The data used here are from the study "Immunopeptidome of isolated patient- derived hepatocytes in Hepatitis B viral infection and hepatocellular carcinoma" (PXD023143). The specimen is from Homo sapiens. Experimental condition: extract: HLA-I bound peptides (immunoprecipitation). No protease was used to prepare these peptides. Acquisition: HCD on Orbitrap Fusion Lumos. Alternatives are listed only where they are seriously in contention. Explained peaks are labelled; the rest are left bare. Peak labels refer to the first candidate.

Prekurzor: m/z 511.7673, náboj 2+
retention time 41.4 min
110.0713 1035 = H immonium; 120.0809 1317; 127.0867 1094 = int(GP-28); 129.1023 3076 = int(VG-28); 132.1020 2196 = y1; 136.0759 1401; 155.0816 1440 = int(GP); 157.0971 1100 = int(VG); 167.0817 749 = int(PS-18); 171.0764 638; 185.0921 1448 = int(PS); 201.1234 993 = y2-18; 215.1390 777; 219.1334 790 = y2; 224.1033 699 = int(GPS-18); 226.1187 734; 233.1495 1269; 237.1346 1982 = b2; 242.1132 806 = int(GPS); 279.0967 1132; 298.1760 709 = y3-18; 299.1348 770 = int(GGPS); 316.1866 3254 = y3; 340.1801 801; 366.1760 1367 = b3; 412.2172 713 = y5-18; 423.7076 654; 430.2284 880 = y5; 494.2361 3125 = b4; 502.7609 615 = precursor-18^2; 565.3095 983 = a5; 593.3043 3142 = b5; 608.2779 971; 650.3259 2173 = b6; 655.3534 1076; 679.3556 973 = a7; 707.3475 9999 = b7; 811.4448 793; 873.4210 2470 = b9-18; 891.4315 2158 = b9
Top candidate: VHEQVGGPSL - 0.99
Mods: none
Molecular formula: C44H71N13O15
Calculated mass: 1021.5193 Da
Precursor error: +0.8 ppm
Explained intensity: 81%
Bond coverage: 8 of 9
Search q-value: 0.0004
Protein: Vitronectin (VTN, P04004)
Position in protein: 89-98
Organism: Homo sapiens
Observed mass: 1021.520 Da